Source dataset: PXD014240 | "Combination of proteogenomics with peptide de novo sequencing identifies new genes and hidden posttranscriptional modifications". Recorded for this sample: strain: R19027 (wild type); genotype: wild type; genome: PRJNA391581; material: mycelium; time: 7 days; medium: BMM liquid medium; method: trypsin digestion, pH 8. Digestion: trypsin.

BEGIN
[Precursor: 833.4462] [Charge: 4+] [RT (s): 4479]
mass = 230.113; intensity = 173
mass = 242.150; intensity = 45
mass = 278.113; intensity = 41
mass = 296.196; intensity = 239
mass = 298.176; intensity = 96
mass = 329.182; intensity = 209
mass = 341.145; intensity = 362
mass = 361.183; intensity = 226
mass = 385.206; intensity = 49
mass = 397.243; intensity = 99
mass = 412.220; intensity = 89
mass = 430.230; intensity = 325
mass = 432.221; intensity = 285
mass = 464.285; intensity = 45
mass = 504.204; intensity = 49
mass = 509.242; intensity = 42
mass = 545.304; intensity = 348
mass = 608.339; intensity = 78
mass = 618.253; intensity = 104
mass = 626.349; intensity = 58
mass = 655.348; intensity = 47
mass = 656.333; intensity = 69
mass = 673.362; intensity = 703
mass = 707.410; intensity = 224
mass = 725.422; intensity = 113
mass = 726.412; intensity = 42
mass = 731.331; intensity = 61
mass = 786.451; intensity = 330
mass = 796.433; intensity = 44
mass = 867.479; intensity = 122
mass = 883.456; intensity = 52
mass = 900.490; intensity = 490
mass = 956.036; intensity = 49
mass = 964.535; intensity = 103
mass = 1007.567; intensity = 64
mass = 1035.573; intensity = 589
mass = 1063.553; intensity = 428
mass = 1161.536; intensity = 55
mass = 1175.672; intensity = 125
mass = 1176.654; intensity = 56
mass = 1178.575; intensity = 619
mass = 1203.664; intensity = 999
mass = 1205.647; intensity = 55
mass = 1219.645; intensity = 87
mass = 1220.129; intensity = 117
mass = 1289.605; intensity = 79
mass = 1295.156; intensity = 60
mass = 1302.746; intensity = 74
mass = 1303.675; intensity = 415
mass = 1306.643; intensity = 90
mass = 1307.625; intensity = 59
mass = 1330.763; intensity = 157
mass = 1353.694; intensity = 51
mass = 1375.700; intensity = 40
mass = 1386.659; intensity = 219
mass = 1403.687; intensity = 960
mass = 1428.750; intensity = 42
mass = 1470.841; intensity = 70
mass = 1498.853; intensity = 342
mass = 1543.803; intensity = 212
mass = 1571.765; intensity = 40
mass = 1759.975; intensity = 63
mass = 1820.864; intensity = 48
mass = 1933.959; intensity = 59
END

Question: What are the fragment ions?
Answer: 230.11 is internal QT, 242.15 is internal LQ, 278.11 is internal YN, 296.20 is internal PVV, 298.18 is internal TPV, 329.18 is b3, 341.15 is internal PQD, 361.18 is y3, 397.24 is internal TPVV, 412.22 is b4-18, 430.23 is b4, 432.22 is y4, 464.29 is internal PVVPA, 545.30 is y5, 608.34 is b6-18, 618.25 is internal PQDYN, 626.35 is b6, 655.35 is y6-18, 656.33 is y6-17, 673.36 is y6, 707.41 is b7-18, 725.42 is b7, 731.33 is internal PQDYNI, 786.45 is y7, 883.46 is y8-17, 900.49 is y8, 956.04 is b19-17^2+, 964.54 is b19^2+, 1063.55 is y9, 1161.54 is y10-17, 1178.58 is y10, 1219.65 is y22^2+, 1289.61 is y11-17, 1295.16 is y24-17^2+, 1303.68 is y24^2+, 1306.64 is y11, 1386.66 is y12-17, 1403.69 is y12, 1571.77 is y14, 1759.98 is b17

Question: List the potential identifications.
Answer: SLQTPVVPAPGQRPIFAPAPQDYNIQLAGER
Probability: 99%
Other possibilities: none in contention

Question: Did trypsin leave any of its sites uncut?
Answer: It has none.

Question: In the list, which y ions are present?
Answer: y3, y4, y5, y6, y7, y8, y9, y10, y11, y12, y14, y22 and y24.

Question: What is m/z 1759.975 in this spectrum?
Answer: That peak, m/z 1759.975, is b17: the first 17 residues (SLQTPVVPAPGQRPIFA), charge 1+.

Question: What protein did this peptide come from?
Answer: K Homology domain-containing protein (SMACR_06322, A0A8S9A2Y0), residues 335 to 365.